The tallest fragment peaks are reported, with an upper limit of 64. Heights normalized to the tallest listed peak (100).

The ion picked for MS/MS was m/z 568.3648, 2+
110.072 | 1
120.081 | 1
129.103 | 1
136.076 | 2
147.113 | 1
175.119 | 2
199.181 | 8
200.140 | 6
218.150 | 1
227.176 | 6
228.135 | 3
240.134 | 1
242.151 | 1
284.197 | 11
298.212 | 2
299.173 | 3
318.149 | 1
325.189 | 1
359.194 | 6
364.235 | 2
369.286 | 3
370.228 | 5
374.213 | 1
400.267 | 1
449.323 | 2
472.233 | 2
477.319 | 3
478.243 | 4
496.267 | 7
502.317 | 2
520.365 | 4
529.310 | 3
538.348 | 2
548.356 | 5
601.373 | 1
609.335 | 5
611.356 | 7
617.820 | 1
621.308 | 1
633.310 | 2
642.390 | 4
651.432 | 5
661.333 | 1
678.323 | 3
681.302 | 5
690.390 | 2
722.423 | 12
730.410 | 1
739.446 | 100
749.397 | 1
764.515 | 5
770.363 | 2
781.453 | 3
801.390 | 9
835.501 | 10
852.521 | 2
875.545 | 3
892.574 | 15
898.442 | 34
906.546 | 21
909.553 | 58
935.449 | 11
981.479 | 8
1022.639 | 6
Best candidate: ILGLPIERPK
Match confidence: 99%
Monoisotopic mass: 1134.7125 Da; Matched intensity: 52%; Bond coverage: 8 of 9; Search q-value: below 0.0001; Protein's organism: Toxoplasma gondii; Order taken from the database: R8-P9
Assignments: 129.10 y(1)-H2O; 147.11 y(1); 199.18 a(2); 227.18 b(2); 284.20 b(3); 370.23 y(6)(2+); 400.27 y(3); 529.31 y(4); 642.39 y(5); 722.42 y(6)-NH3; 739.45 y(6); 835.50 y(7)-NH3; 875.55 b(8)-NH3; 909.55 y(8); 1022.64 y(9)

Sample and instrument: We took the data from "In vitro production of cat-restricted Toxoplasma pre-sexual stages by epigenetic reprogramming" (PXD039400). Species listed for the study: Homo sapiens and Toxoplasma gondii RH. Sample conditions: strain: RH AP2XII-1 mAID / AP2XI-2 mAID; material: infected human foreskin fibroblast cells; genotype: AP2XII-1 and AP2XI-2 conditional double knockdown (auxin-inducible degron); treatment: indole-3-acetic acid (AP2 depletion); time: 48 h; medium: DMEM with 10% fetal bovine serum. The peptides come from proteins digested with trypsin. For these measurements the instrument was Q Exactive HF.